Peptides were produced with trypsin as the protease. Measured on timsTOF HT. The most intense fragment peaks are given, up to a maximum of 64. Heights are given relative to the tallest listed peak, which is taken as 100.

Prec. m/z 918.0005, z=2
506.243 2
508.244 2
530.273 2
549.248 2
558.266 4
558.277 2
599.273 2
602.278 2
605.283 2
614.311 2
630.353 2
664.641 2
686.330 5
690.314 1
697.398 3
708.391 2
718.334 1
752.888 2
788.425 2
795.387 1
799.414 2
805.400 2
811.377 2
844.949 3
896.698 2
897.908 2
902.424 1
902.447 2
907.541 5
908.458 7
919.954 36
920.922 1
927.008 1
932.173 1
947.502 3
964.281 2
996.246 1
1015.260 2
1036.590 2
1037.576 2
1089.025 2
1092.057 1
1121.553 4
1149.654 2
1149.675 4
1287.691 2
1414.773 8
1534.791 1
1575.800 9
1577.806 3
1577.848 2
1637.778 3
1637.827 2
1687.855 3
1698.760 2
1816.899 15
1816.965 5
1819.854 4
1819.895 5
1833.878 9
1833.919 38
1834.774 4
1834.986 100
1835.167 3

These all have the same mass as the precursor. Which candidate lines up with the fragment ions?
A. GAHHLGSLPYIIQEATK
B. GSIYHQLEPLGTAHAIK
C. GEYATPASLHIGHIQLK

Pick B, GSIYHQLEPLGTAHAIK. Per candidate, the matched b and y ions number 2 for A, 12 for B and 3 for C.

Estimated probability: 99%
Marked peaks: {"530.27": "a5", "558.27": "b5", "630.35": "y12-H2O++", "686.33": "b6", "697.40": "y7", "752.89": "b14++", "799.41": "b7", "844.95": "b16++", "907.54": "y9", "1036.59": "y10", "1121.55": "b10-NH3", "1149.65": "y11", "1414.77": "y13", "1575.80": "b15", "1577.85": "y14", "1834.99": "precursor"}